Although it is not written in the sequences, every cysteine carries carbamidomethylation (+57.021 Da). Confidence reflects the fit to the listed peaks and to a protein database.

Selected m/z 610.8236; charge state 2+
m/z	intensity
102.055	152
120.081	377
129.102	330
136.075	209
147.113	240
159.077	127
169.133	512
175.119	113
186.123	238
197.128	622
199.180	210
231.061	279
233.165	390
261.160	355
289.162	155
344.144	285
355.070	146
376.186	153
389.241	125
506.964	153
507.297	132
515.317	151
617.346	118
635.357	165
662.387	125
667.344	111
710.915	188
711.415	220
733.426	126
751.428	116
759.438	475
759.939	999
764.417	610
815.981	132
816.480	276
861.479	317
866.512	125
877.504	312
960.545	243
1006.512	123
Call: DDLIFDIIEK, 50%; else DDIIFDIIEK, 50%
These differ only by I and L, which have the same mass.
Neutral mass: 1219.633 Da
Ions assigned (best match): y1 = 147.11 | y3 = 389.24 | y5 = 617.35 | y6 = 764.42 | y7 = 877.50 | b2 = 231.06 | b3 = 344.14 | y1-H2O = 129.10 | int. IFD = 376.19 | immonium E = 102.06 | immonium F = 120.08

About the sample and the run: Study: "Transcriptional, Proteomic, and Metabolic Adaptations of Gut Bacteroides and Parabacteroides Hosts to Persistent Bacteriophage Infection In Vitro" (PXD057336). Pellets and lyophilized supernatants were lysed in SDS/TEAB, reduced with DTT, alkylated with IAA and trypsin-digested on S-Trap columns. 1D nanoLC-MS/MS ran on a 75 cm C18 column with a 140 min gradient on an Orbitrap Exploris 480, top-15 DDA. Digestion enzyme: trypsin. Setup: Orbitrap Exploris 480, HCD.